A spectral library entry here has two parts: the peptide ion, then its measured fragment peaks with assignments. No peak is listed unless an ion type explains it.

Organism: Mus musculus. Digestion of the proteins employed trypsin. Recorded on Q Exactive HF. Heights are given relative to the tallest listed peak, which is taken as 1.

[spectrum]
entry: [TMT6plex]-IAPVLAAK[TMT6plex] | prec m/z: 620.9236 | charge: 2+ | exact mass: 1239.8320
mz:169.134 ab:0.03 (internal PV-CO)
mz:197.129 ab:0.08 (internal PV)
mz:230.170 ab:1.00 (cleaved tag)
mz:268.165 ab:0.03 (internal APV)
mz:310.212 ab:0.03 (internal PVL)
mz:315.259 ab:0.21 (a1)
mz:343.254 ab:0.30 (b1)
mz:376.276 ab:0.32 (y1)
mz:386.297 ab:0.03 (a2)
mz:414.292 ab:0.22 (b2)
mz:447.313 ab:0.16 (y2)
mz:511.344 ab:0.03 (b3)
mz:518.350 ab:0.15 (y3)
mz:582.417 ab:0.03 (a4)
mz:610.412 ab:0.11 (b4)
mz:631.434 ab:0.13 (y4)
mz:723.496 ab:0.04 (b5)
mz:730.502 ab:0.04 (y5)
mz:827.557 ab:0.14 (y6)
mz:898.589 ab:0.06 (y7)
Estimated probability: 0.99

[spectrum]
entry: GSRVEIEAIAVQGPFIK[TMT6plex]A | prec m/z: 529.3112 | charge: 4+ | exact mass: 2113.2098
mz:120.081 ab:0.35 (F immonium)
mz:230.170 ab:1.00 (cleaved tag)
mz:301.162 ab:0.09 (b3)
mz:447.313 ab:0.64 (y2)
mz:560.397 ab:0.23 (y3)
mz:642.357 ab:0.11 (b6)
mz:707.465 ab:0.08 (y4)
mz:743.406 ab:0.10 (a7)
mz:771.399 ab:0.32 (b7)
mz:804.520 ab:0.09 (y5)
mz:814.442 ab:0.12 (a8)
mz:842.436 ab:0.28 (b8)
mz:861.540 ab:0.10 (y6)
mz:1026.559 ab:0.10 (b10)
Estimated probability: 0.99

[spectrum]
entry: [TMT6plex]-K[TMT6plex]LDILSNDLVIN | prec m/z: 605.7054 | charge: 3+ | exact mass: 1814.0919
mz:133.061 ab:0.21 (y1)
mz:201.124 ab:0.03 (internal LS)
mz:229.119 ab:0.05 (y2-NH3)
mz:230.170 ab:0.55 (cleaved tag)
mz:246.145 ab:0.09 (y2)
mz:408.273 ab:0.78 (b3^2)
mz:464.815 ab:0.22 (b4^2)
mz:521.358 ab:0.24 (b5^2)
mz:555.868 ab:0.07 (b6-H2O^2)
mz:564.874 ab:0.10 (b6^2)
mz:621.895 ab:0.10 (b7^2)
mz:670.896 ab:0.09 (b8-NH3^2)
mz:679.409 ab:1.00 (b8^2)
mz:815.540 ab:0.09 (b3)
mz:1357.808 ab:0.05 (b8)
Estimated probability: 0.99

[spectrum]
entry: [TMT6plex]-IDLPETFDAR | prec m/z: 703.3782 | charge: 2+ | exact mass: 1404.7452
mz:120.081 ab:0.19 (F immonium)
mz:158.093 ab:0.14 (y1-NH3)
mz:175.119 ab:0.28 (y1)
mz:199.108 ab:0.05 (internal PE-CO)
mz:227.103 ab:0.11 (internal PE)
mz:229.130 ab:0.12 (y2-NH3)
mz:230.170 ab:1.00 (cleaved tag)
mz:246.156 ab:0.97 (y2)
mz:310.140 ab:0.07 (internal PET-H2O)
mz:315.259 ab:0.14 (a1)
mz:328.151 ab:0.07 (internal PET)
mz:343.254 ab:0.13 (b1)
mz:458.281 ab:0.72 (b2)
mz:543.371 ab:0.05 (a3)
mz:571.366 ab:0.22 (b3)
mz:590.245 ab:0.04 (internal PETFD)
mz:609.299 ab:0.05 (y5)
mz:797.461 ab:0.08 (b5)
mz:835.395 ab:0.05 (y7)
mz:948.480 ab:0.11 (y8)
Estimated probability: 0.99

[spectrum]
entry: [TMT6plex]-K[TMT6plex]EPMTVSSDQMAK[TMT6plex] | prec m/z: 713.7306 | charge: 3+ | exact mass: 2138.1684
mz:230.170 ab:1.00 (cleaved tag)
mz:358.739 ab:0.39 (b2^2)
mz:376.276 ab:0.50 (y1)
mz:407.265 ab:0.19 (b3^2)
mz:447.313 ab:0.38 (y2)
mz:472.785 ab:0.32 (b4^2)
mz:514.304 ab:0.19 (b5-H2O^2)
mz:523.310 ab:0.27 (b5^2)
mz:572.843 ab:0.11 (b6^2)
mz:578.353 ab:0.21 (y3)
mz:587.428 ab:0.15 (b1)
mz:607.354 ab:0.06 (b7-H2O^2)
mz:616.359 ab:0.08 (b7^2)
mz:688.476 ab:0.08 (a2)
mz:689.385 ab:0.18 (y4-NH3)
mz:706.411 ab:0.17 (y4)
mz:716.470 ab:0.20 (b2)
mz:717.389 ab:0.15 (b9^2)
mz:821.441 ab:0.06 (y5)
mz:908.470 ab:0.07 (y6)
mz:995.502 ab:0.14 (y7)
Estimated probability: 0.99